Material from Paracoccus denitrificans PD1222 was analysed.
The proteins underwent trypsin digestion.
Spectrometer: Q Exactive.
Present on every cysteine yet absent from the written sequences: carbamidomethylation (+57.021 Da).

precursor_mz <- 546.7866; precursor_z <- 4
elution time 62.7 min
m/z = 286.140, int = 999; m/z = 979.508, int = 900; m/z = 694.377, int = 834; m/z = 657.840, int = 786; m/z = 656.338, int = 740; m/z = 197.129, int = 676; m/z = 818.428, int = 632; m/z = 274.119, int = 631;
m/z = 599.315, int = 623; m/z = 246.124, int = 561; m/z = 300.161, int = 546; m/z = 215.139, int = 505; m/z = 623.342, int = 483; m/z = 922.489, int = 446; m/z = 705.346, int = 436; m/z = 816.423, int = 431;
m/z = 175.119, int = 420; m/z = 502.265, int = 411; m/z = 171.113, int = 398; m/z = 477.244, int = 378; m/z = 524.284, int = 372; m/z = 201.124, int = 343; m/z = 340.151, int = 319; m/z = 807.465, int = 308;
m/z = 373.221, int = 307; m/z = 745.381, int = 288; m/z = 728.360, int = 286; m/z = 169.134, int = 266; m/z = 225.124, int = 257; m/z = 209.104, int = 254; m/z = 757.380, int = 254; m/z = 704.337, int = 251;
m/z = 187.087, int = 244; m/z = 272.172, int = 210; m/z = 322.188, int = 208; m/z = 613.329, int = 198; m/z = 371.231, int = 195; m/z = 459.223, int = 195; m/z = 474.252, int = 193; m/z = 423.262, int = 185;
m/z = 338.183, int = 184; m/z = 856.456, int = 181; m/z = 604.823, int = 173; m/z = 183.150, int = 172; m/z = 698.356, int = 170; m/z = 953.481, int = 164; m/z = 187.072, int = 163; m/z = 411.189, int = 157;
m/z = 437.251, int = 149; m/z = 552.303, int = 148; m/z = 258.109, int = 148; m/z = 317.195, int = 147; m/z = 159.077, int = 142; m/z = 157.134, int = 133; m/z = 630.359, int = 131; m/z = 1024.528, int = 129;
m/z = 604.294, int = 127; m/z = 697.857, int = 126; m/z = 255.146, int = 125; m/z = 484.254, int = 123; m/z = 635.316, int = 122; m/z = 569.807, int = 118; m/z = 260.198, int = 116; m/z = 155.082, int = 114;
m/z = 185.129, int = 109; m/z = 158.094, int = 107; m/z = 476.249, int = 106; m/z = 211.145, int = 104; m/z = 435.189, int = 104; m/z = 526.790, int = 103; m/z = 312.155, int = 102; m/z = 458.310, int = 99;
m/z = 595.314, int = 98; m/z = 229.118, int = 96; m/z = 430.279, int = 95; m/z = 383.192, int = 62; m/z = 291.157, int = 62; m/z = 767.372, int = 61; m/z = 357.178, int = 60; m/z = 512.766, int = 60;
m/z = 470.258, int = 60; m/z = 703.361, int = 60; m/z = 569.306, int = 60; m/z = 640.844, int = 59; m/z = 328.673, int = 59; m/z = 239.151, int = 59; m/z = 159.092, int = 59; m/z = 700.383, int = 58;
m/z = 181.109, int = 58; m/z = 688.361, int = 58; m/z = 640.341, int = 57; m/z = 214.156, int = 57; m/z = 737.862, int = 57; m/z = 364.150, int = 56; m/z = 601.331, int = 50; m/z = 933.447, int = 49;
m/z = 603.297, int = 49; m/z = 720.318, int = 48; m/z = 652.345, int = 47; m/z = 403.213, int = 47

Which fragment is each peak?
175.119 (y1), 272.172 (y2), 373.221 (y3), 502.265 (y4), 599.315 (y5), 300.161 (y5(2+)), 656.338 (y6), 328.673 (y6(2+)), 757.380 (y7), 613.329 (b5), 728.360 (b6), 856.456 (b7), 526.790 (b9(2+)), 657.840 (b11(2+)), 158.094 (y1-NH3), 255.146 (y2-NH3), 484.254 (y4-H2O), 291.157 (y5-H2O(2+)), 239.151 (b2-NH3), 459.223 (int(PVFD))

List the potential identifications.
VRIEDDKPVFDITGPETPR, 99%
Likely co-fragmented peptide: ELDAAIAHADAEIAAR [z=3] - 317.195 (y3), 430.279 (y4), 630.359 (y6), 745.381 (y7), 816.423 (y8), 953.481 (y9)